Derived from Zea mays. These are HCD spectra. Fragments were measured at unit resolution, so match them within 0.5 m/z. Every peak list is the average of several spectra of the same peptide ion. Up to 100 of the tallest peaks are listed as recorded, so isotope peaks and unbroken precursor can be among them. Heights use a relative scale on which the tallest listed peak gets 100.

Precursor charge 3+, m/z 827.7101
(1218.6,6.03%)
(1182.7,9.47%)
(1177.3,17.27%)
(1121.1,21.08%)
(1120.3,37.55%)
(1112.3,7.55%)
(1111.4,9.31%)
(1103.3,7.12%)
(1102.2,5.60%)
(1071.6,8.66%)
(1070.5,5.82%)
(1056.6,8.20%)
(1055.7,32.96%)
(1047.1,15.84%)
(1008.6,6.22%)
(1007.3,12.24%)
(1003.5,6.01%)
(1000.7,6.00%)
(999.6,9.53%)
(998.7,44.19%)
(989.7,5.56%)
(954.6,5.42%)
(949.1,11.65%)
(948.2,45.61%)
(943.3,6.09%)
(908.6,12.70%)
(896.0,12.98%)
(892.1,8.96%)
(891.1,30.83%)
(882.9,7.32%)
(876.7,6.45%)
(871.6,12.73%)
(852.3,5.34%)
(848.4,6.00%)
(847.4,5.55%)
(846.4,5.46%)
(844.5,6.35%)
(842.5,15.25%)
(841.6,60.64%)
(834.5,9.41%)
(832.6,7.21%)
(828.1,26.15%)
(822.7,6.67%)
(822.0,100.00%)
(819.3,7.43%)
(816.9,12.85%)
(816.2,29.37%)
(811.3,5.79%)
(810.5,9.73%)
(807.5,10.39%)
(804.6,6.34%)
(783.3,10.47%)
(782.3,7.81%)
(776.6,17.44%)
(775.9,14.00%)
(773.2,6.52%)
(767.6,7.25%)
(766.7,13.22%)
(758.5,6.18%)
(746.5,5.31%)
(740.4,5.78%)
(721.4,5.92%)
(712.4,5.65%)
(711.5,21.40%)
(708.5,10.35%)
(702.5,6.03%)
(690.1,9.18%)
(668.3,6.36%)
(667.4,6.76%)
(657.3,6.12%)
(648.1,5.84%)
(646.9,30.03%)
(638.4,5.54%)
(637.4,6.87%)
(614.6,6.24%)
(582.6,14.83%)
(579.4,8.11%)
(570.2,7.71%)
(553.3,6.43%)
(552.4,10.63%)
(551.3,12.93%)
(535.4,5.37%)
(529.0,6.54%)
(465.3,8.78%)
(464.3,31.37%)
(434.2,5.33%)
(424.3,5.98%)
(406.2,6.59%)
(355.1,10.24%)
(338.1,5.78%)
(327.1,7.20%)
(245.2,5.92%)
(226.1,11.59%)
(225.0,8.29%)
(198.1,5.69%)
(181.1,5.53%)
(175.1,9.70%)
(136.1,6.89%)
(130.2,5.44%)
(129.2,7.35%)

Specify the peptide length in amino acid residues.
It has 21 residues.

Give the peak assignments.
175.1 → y1 +R
464.3 → y4 +TTS
579.4 → y5 +D
708.5 → y6 +E
807.5 → y7 +V
908.6 → y8 +T
1007.3 → y9 +V
582.6 → y10^2 +R
646.9 → y11^2 +E
711.5 → y12^2 +E
775.9 → y13^2 +E
841.6 → y14^2 +M
891.1 → y15^2 +V
948.2 → y16^2 +N
998.7 → y17^2 +T
1055.7 → y18^2 +N
1120.3 → y19^2 +E
1177.3 → y20^2 +N
225.0 → b2-H2O
226.1 → b2-NH3
570.2 → b5-NH3
782.3 → b7-H2O
783.3 → b7-NH3
355.1 → b3-NH3 or y6^2
822.0 → parent-H2O^3
465.3 → y4+i

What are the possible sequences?
QNENTNVMEEERVTVEDTTSR (very strong, 99%)

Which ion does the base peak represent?
At m/z 822.0 the ion is parent-H2O^3, which denotes the whole peptide after loss of water.

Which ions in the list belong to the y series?
y1, y4, y5, y6, y7, y8, y9, y10, y11, y12, y13, y14, y15, y16, y17, y18, y19 and y20.

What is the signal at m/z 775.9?
The ion y13^2 accounts for m/z 775.9: the last 13 residues (EEERVTVEDTTSR), charge 2+.